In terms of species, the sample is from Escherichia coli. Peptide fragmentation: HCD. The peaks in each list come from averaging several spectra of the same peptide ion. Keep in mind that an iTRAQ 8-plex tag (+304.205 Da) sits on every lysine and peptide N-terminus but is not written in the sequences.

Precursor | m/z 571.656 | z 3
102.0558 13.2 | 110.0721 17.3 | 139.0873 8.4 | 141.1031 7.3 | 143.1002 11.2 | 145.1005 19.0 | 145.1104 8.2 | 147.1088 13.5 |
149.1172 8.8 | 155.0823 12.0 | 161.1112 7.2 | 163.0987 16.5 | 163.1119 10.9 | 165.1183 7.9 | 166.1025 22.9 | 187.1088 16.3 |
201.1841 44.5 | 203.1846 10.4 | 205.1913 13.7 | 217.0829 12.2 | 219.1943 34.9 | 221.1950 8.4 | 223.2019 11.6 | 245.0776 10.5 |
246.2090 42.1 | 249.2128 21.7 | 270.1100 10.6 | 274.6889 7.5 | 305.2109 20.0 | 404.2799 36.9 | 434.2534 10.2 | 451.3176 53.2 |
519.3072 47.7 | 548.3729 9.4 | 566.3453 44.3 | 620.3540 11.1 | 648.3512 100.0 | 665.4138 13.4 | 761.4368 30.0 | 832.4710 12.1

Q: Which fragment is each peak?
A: 451.32 y1 +K, 566.35 y2 +D, 665.41 y3 +V, 404.28 b1 +V, 519.31 b2 +D, 648.35 b3 +E, 761.44 b4 +I, 832.47 b5 +A, 620.35 a3, 217.08 int. TD, 245.08 int. DE, 102.06 imm E, 305.21 whole tag

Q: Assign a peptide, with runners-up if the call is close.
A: VDEIATDVDK
Chance of being right: 0.99

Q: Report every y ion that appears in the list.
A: y1, y2 and y3.

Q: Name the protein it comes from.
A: Aspartate carbamoyltransferase catalytic subunit (pyrB, P0A786), residues 271 to 280.

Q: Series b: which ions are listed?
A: b1, b2, b3, b4 and b5.